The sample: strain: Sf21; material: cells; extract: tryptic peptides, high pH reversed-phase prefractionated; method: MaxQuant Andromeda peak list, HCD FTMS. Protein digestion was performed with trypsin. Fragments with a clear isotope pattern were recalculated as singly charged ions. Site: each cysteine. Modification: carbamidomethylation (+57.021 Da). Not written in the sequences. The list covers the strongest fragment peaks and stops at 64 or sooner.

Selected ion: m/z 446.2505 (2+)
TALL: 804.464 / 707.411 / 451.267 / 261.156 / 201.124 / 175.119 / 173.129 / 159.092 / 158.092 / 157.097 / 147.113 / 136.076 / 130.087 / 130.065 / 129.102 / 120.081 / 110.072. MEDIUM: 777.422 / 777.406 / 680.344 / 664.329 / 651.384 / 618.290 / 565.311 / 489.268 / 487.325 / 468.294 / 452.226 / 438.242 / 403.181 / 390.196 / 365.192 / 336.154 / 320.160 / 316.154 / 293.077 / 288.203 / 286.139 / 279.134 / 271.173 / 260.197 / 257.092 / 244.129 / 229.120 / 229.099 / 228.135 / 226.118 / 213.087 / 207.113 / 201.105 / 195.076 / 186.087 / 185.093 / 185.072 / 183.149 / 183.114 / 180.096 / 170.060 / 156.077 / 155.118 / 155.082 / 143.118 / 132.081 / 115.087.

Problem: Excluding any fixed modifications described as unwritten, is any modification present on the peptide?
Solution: Nope.

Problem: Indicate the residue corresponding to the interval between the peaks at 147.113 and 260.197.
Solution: The gap is 113.084, which matches leucine or isoleucine (L/I), residue mass 113.084.

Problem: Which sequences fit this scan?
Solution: SPGYVQLK (prob. 95%)

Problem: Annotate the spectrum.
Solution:
129.102 → y1-H2O+
130.087 → y1-NH3+
136.076 → immonium Y
147.113 → y1+
157.097 → a2+
185.093 → b2+
260.197 → y2+
320.160 → internal GYV
487.325 → y4+
707.411 → y6+
804.464 → y7+